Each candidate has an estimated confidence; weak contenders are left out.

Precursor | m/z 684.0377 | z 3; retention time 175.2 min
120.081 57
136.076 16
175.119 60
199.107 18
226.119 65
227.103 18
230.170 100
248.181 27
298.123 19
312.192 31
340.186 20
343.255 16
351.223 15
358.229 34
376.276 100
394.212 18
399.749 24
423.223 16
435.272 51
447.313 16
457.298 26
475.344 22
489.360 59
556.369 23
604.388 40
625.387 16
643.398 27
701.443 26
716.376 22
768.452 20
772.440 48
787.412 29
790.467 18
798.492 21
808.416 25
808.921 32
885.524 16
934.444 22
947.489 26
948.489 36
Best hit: [+229.1629]-QVVSELAEC[+57.0215]VRDFLR [0.99]
Formula: C86[13C]4H149N24[15N]O27S
Theoretical neutral mass: 2049.0880 Da
Measured neutral mass: 2049.091 Da
Assignments:
y1	175.119
y3	435.272
b1	358.229
b2	457.298
b3	556.369
b4	643.398
b5	772.440
b6	885.524
b12^2+	808.416
y7-18	947.489
b4-18	625.387
imm. F	120.081
intact tag	230.170
b12^2+ M+1	808.921

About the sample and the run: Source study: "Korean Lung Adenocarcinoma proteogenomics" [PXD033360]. Source species: Homo sapiens. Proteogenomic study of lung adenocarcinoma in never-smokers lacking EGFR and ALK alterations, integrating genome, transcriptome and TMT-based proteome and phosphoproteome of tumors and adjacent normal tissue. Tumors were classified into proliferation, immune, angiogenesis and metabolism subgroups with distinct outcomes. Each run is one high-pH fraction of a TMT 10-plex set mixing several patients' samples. The sample: material: lung tissue; clinical group: never-smoker lung adenocarcinoma without EGFR or ALK alteration; extract: tryptic peptides, high-pH reversed-phase fraction, global proteome; fraction: 21. The digest was prepared with trypsin. The instrument was Q Exactive, and the fragmentation method was HCD.